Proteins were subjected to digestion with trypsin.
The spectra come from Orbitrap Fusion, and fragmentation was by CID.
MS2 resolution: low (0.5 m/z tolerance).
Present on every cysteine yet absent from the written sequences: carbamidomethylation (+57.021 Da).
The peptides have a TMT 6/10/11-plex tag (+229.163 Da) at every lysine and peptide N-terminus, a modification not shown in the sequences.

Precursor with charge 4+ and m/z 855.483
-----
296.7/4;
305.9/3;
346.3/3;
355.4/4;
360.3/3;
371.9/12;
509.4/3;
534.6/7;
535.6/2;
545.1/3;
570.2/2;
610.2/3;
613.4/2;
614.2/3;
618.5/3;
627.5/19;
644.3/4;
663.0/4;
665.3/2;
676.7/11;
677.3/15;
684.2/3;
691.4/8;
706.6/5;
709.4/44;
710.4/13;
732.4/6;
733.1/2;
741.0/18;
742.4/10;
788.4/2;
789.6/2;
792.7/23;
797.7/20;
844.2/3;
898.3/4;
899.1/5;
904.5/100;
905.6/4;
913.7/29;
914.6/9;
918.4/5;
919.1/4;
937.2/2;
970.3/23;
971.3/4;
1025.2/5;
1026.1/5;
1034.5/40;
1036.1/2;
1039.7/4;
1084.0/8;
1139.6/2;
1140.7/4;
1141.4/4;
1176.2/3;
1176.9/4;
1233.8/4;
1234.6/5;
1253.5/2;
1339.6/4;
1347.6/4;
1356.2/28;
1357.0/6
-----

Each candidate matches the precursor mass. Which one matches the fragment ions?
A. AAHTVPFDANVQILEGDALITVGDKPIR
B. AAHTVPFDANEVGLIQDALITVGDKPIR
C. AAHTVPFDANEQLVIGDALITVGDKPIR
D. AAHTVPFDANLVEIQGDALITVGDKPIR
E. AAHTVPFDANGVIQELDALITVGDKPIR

(A)

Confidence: 99%
What each peak is: 742.4 [y4], 371.9 [y4 2+], 706.6 [y11 2+], 792.7 [y13 2+], 913.7 [y15 2+], 970.3 [y16 2+], 1034.5 [y17 2+], 1084.0 [y18 2+], 1140.7 [y19 2+], 1176.2 [y20 2+], 1233.8 [y21 2+], 1356.2 [y23 2+], 904.5 [y23 3+], 509.4 [b3], 610.2 [b4], 305.9 [b4 2+], 709.4 [b5], 1139.6 [b9], 1253.5 [b10], 627.5 [b10 2+], 677.3 [b11 2+], 741.0 [b12 2+], 797.7 [b13 2+], 918.4 [b15 2+], 691.4 [b5-H2O], 788.4 [b6-H2O], 710.4 [b5 M+1]